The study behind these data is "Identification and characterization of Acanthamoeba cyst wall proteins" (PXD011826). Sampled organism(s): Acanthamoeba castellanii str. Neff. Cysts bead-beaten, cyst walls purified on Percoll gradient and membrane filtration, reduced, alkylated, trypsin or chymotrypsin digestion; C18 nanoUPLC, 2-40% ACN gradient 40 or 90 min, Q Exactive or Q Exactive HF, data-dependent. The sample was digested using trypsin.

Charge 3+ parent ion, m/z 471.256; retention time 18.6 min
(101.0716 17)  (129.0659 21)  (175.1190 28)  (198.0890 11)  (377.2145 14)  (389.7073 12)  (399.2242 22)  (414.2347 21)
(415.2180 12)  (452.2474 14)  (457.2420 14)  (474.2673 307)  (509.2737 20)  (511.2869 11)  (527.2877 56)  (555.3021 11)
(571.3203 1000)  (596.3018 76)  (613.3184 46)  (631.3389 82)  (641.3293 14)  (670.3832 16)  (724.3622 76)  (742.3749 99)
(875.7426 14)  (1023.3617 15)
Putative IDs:
1) TPLSAGSQVPPTTR [0.99]
Modified residues: none
Formula: C60H102N18O21
Theoretical neutral mass: 1410.7467 Da
Explained intensity: 88%
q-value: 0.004
Source protein: Carbohydrate binding domain cbm49 protein (ACA1_245650, L8GK98)
Position in protein: 265-278
Organism: Acanthamoeba castellanii
Measured neutral mass: 1410.746 Da
Residues whose order the peaks leave open: T1-S4, A5-G6, S7-Q8
Assigned peaks:
(101.0716 17)(imm(Q))  (129.0659 21)(internal AG)  (175.1190 28)(y_1)  (198.0890 11)(?)  (377.2145 14)(y_3)  (389.7073 12)(?)  (399.2242 22)(b_4)  (414.2347 21)(?)
(415.2180 12)(?)  (452.2474 14)(b_5-18)  (457.2420 14)(y_4-17)  (474.2673 307)(y_4)  (509.2737 20)(b_6-18)  (511.2869 11)(?)  (527.2877 56)(b_6)  (555.3021 11)(?)
(571.3203 1000)(y_5)  (596.3018 76)(b_7-18)  (613.3184 46)(?)  (631.3389 82)(?)  (641.3293 14)(?)  (670.3832 16)(y_6)  (724.3622 76)(b_8-18)  (742.3749 99)(b_8)
(875.7426 14)(?)  (1023.3617 15)(?)